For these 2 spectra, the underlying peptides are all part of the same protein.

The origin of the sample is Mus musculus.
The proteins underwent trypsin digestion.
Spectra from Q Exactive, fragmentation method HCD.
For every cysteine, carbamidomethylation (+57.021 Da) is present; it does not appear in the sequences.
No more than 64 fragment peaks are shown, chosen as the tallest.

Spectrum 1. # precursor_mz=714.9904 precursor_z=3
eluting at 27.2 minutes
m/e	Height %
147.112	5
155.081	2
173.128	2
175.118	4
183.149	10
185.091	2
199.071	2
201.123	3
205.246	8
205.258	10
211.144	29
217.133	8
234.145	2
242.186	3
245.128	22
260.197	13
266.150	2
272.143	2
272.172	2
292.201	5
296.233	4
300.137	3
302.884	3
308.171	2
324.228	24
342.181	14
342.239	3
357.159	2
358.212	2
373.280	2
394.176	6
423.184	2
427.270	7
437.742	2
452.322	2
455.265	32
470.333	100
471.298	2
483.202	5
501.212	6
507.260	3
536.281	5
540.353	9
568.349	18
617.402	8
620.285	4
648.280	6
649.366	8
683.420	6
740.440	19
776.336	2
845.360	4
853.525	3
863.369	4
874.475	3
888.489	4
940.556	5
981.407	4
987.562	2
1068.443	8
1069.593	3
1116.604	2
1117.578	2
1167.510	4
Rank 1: [+26.0157]-LCGSGFQSIVSGCQEICSK [0.90]
Fragment ions: 245.128 -> y4-H2O++; 1068.443 -> y9; 648.280 -> b6; 394.176 -> y3; 501.212 -> b5; 147.112 -> y1; 483.202 -> b5-H2O; 845.360 -> b8-H2O; 1167.510 -> y10; 620.285 -> a6; 981.407 -> y8; 863.369 -> b8; 300.137 -> b2; 507.260 -> y4; 776.336 -> b7; 357.159 -> b3; 234.145 -> y2; 272.143 -> a2

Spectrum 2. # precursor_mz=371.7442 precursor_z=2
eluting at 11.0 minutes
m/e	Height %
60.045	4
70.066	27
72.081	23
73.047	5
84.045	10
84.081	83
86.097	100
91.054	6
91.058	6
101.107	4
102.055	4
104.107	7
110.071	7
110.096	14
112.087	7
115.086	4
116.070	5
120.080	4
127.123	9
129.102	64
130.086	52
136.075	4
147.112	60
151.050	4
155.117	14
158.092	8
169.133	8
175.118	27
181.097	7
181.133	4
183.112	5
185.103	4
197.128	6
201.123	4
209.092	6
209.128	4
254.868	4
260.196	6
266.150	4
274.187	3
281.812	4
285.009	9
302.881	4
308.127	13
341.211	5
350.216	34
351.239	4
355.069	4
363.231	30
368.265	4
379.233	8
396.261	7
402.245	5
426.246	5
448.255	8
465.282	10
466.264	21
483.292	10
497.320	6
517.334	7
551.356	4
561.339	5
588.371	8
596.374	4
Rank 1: [+26.0157]-KAGLSLK [0.90]
Fragment ions: 86.097 -> imm(L/I); 84.081 -> imm(K-NH3); 129.102 -> y1-H2O; 147.112 -> y1; 130.086 -> y1-NH3; 363.231 -> parent-NH3++; 466.264 -> b5-NH3; 155.117 -> b1; 483.292 -> b5; 465.282 -> b5-H2O; 127.123 -> a1; 379.233 -> b4-NH3; 588.371 -> y6; 396.261 -> b4; 517.334 -> y5; 260.196 -> y2; 183.112 -> internal LS-H2O; 60.045 -> imm(S); 201.123 -> internal LS; 101.107 -> imm(K); 266.150 -> b3-NH3; 596.374 -> b6; 368.265 -> a4; 209.128 -> b2-NH3

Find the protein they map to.
3-ketoacyl-CoA thiolase, mitochondrial (Acaa2, Q8BWT1).

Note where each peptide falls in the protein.
LCGSGFQSIVSGCQEICSK (91-109), KAGLSLK (306-312).

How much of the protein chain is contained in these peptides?
The protein has 397 residues and they cover 26 of them (7%).